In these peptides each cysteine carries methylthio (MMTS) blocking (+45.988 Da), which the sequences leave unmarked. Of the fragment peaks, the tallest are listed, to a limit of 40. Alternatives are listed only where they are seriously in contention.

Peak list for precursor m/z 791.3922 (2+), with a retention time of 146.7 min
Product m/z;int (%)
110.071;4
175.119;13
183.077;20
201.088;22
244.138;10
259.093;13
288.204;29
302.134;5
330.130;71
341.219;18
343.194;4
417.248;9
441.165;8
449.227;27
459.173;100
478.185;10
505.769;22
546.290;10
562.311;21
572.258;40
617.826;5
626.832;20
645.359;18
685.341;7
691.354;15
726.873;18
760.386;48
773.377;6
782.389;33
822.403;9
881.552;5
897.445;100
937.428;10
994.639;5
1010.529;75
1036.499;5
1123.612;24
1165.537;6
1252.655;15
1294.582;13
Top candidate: unidentified
Measured neutral mass: 1580.770 Da

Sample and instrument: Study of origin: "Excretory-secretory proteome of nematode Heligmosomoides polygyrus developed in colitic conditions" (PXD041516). Origin (species): Heligmosomoides polygyrus bakeri. Recorded for this sample: material: excretory-secretory products; time: L4 stage (6 days post infection). The peptides come from proteins digested with trypsin. The spectra were recorded on LTQ Orbitrap Elite.